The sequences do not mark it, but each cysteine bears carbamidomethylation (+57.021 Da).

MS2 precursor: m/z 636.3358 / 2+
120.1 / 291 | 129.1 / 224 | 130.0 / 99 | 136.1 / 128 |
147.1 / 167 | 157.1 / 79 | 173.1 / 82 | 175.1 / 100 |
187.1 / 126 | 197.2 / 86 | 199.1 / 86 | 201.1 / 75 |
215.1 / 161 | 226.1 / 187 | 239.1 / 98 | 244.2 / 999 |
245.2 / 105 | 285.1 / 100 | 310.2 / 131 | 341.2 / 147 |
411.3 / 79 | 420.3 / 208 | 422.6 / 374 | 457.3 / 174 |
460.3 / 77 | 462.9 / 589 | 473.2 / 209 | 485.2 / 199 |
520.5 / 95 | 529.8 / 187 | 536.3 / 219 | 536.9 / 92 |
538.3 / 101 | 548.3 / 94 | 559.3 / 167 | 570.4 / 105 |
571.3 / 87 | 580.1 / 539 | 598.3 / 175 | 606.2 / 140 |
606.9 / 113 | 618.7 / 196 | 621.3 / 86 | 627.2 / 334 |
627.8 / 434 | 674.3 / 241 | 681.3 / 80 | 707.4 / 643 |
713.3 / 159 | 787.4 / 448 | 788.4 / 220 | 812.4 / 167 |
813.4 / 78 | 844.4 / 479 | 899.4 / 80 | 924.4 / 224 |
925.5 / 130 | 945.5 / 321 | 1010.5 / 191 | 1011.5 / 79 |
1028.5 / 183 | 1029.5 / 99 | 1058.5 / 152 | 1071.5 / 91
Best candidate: LSFHLDVSEPK
Match confidence: 99%
Runners-up: none close
Calculated monoisotopic mass: 1270.6558 Da
Precursor mass error: +1.0 ppm
Order taken from the database: none
Annotation:
m/z 120.1: Imm-F
m/z 129.1: y1-18
m/z 147.1: y1
m/z 173.1: a2
m/z 201.1: b2
m/z 226.1: y2-18
m/z 244.2: y2
m/z 457.3: a4
m/z 460.3: y4
m/z 462.9: y8^2
m/z 485.2: b4
m/z 536.3: y9^2
m/z 559.3: y5
m/z 580.1: y10^2
m/z 598.3: b5
m/z 627.2: prec-18^2
m/z 674.3: y6
m/z 713.3: b6
m/z 787.4: y7
m/z 788.4: y7 iso1
m/z 812.4: b7
m/z 813.4: b7 iso1
m/z 899.4: b8
m/z 924.4: y8
m/z 925.5: y8 iso1
m/z 1010.5: b9-18
m/z 1028.5: b9
m/z 1029.5: b9 iso1
m/z 1071.5: y9

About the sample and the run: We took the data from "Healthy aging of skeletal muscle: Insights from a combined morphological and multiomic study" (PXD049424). Organism(s): Homo sapiens. Conditions of this sample: material: skeletal muscle biopsy; clinical group: healthy (no neuromuscular disorder); extract: whole tissue protein lysate, tryptic digest. The proteins had been digested by trypsin. The spectra come from Orbitrap Fusion Lumos, and fragmentation was by HCD. Expect fragment mass errors of up to 0.5 m/z.